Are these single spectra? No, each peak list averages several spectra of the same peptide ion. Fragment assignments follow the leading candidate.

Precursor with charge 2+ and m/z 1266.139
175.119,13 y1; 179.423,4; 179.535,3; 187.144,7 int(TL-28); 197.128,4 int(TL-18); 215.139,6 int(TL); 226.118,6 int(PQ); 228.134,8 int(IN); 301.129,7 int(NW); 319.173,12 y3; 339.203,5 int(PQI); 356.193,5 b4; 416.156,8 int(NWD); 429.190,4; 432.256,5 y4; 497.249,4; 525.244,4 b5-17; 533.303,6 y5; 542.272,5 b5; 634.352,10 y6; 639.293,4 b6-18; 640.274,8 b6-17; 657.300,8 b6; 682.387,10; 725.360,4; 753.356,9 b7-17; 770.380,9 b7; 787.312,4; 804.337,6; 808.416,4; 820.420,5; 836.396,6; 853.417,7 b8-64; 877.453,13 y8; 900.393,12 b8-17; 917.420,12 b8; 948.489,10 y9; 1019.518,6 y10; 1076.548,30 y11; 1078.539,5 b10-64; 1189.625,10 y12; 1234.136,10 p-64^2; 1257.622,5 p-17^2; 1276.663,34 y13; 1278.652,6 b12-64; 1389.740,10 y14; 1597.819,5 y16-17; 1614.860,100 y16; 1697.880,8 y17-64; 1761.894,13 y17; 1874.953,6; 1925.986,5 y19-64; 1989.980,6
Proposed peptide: GAINWDLM[Oxidation]PQISIGAAGWTTLGSR
Confidence in the match: 0.99
Modifications: oxidation on M8
Elemental formula: C112H175N31O34S
Intensity explained: 87%
Bonds covered: 17 of 23
Protein's organism: Escherichia coli
Order taken from the database: G1-N4, P9-Q10, G17-W18, G22-S23

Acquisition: This sample is of Escherichia coli origin. Method used for fragmentation: HCD.